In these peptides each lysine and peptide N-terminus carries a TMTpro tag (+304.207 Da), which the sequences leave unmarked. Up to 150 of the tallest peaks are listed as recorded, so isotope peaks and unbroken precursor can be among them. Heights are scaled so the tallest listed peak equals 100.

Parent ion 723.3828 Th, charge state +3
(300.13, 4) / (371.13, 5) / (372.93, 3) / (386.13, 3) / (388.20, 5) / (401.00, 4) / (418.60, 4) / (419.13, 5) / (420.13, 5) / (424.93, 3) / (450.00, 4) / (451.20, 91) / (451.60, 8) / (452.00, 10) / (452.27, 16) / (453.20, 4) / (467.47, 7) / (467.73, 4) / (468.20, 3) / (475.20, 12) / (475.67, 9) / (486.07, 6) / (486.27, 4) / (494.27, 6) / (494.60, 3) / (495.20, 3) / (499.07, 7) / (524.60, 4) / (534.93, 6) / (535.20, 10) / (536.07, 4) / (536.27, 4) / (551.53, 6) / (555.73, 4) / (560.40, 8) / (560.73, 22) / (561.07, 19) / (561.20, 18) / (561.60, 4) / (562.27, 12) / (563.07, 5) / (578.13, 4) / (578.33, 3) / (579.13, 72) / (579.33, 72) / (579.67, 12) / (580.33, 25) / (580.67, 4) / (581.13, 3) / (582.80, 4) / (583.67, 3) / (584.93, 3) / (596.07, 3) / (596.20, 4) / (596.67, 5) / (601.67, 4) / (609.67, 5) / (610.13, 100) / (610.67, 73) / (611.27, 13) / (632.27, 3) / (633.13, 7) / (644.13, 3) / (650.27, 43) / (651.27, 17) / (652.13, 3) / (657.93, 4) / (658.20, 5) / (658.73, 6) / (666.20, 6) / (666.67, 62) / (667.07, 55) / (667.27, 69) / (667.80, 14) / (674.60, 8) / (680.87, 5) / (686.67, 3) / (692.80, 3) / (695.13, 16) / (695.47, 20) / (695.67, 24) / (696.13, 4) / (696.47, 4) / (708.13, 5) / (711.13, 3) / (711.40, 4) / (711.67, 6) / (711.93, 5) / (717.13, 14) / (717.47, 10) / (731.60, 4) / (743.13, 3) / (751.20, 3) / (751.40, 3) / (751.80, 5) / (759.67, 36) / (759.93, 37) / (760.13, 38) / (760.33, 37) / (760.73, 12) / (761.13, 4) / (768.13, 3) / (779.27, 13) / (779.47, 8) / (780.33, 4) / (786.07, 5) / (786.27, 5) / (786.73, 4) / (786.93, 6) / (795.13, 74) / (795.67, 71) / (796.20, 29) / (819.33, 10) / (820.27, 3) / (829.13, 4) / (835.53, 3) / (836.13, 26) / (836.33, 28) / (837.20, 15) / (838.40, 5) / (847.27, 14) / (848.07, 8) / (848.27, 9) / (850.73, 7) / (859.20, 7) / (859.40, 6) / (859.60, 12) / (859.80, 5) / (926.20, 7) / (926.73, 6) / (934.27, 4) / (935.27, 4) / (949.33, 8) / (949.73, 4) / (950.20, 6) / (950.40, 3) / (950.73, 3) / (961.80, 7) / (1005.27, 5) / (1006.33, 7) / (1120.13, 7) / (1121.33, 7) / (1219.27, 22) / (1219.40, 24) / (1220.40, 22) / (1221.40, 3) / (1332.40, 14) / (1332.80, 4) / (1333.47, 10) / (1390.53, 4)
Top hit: DDPSQSAN(deam)VLGEAQK [80%]; or DDPSQ(deam)SANVLGEAQK [10%]
Localization is not certain.
Protein's organism: Staphylococcus aureus
Peak labels (first sequence): b1 (420.13), y1 (451.20), y6²⁺ (475.20), b2 (535.20), b2 iso1 (536.07), b8²⁺ (560.73), y2 (579.33), b9²⁺ (610.13), y3 (650.27), y3 iso1 (651.27), b10²⁺ (667.27), b11²⁺ (695.67), p-H2O³⁺ (717.47), b12²⁺ (760.13), y4 (779.27), b13²⁺ (795.13), y5-NH3 or a5 (819.33), y5 (836.33), y5 iso1 (837.20), b5 (847.27), b14²⁺ (859.60), b6 (934.27), y6 (949.33), b7 (1005.27), b9 (1219.40), b9 iso1 (1220.40), b10 (1332.40)

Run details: Organism of origin: Homo sapiens. Experimental condition: material: pluripotent stem cell chromatin; extract: anti-PCGF3+5 chromatin immunoprecipitation (RIME). Proteolytic enzyme: trypsin. Note that the data were acquired on Orbitrap Fusion Lumos with CID fragmentation. Fragment tolerance: 0.5 m/z.